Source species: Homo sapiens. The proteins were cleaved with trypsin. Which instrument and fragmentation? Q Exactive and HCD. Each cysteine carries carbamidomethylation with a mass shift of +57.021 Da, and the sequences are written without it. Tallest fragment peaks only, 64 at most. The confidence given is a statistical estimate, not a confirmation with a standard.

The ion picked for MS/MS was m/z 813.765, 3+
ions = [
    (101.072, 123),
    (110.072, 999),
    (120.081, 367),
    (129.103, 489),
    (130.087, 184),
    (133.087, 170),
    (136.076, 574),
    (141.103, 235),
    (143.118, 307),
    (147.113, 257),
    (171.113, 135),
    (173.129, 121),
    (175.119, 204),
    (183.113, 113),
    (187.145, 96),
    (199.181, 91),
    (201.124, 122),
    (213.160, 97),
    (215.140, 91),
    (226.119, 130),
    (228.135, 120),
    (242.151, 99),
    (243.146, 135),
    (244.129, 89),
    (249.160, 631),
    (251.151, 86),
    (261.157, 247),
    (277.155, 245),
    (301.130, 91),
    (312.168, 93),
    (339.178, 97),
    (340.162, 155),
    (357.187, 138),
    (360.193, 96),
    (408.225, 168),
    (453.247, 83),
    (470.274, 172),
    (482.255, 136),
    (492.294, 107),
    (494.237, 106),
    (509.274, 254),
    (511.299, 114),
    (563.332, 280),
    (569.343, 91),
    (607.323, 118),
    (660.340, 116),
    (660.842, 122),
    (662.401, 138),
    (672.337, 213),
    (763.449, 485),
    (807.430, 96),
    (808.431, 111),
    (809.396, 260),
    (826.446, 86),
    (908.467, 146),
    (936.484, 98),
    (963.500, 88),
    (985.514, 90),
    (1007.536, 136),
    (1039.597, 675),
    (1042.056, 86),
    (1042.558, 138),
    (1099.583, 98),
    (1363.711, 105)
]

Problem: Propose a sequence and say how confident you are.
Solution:
1. K[GG]NLVEQHIQDIVVHYTFNK, almost certain

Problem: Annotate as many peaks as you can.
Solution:
mz,ion
101.072,imm. Q
110.072,imm. H
120.081,imm. F
129.103,y1-H2O
130.087,y1-NH3
136.076,imm. Y
147.113,y1
213.160,int LV
228.135,int NL
242.151,int IQ
243.146,y2-H2O
244.129,y2-NH3
251.151,int HI
261.157,y2
301.130,int HY
339.178,b2-H2O
340.162,b2-NH3
357.187,b2
408.225,y3
453.247,b3-NH3
470.274,b3
482.255,b7++
494.237,int VEQH
509.274,y4
569.343,b4
660.340,b10++
660.842,b10++ 13C
672.337,y5
807.430,y13++
808.431,b6-H2O
809.396,y6
826.446,b6
908.467,y7
963.500,b7
985.514,y16++
1007.536,y8
1042.056,y17++
1042.558,y17++ 13C
1363.711,y11